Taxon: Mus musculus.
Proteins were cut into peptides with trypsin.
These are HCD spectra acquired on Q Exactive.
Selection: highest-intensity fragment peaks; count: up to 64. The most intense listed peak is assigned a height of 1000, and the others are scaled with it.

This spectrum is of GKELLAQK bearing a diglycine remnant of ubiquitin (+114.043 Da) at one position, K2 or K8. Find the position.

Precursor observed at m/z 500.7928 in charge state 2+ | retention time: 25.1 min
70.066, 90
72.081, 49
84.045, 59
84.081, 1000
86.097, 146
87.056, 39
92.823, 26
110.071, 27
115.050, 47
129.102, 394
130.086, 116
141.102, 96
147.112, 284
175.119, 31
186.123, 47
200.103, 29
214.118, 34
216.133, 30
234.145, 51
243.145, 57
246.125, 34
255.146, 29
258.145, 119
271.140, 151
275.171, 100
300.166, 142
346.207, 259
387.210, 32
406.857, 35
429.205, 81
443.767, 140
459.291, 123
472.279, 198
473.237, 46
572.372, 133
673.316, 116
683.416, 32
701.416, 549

When tested against y1 at 147.112, y3 at 346.207 and y6 at 701.416, the placement at K2 holds and the placement at K8 does not. Assigned site K2: GK(gg)ELLAQK.

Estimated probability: 0.99
Peak assignments: y1 at 147.112, y2 at 275.171, y3 at 346.207, y4 at 459.291, y5 at 572.372, y6 at 701.416, y7 2+ at 472.279, b2 at 300.166, b3 at 429.205, y1-H2O at 129.102, y1-NH3 at 130.086, y2-NH3 at 258.145, AQ internal at 200.103, E-H2O immonium at 84.045, K-NH3 immonium at 84.081, L/I immonium at 86.097